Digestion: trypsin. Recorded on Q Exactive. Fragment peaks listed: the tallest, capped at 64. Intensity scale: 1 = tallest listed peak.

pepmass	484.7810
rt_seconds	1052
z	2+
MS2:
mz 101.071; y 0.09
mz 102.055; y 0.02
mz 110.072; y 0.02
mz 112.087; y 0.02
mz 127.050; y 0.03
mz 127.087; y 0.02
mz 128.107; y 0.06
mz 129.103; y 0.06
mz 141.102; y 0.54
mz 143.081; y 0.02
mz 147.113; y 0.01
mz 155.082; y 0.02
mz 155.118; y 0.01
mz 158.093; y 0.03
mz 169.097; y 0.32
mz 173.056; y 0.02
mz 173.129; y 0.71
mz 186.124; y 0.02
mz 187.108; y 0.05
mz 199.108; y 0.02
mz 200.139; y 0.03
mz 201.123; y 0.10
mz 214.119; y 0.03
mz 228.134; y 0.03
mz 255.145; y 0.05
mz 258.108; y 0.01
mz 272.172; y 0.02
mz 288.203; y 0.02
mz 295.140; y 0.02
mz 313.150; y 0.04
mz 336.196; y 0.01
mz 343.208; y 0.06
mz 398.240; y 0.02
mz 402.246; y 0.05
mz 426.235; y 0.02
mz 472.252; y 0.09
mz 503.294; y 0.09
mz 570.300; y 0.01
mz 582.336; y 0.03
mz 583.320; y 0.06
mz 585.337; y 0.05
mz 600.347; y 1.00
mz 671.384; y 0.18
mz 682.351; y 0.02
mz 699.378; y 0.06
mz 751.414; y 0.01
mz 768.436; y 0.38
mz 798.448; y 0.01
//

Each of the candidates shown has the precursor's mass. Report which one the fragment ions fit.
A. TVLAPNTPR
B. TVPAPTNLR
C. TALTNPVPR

B
Matching b and y ions: 3 for A, 8 for B and 2 for C.

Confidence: 99%
Peak identities: {"imm. R-NH3": 112.087, "int PA-CO": 141.102, "y1-NH3": 158.093, "int PA": 169.097, "a2": 173.129, "int PT": 199.108, "int NL-CO": 200.139, "b2": 201.123, "int NL": 228.134, "y2": 288.203, "int PTN-H2O": 295.140, "int PTN": 313.150, "y6²⁺": 336.196, "y3": 402.246, "int PTNL": 426.235, "y4": 503.294, "y5-H2O": 582.336, "y5-NH3": 583.320, "y5": 600.347, "y6": 671.384, "y7-NH3": 751.414, "y7": 768.436}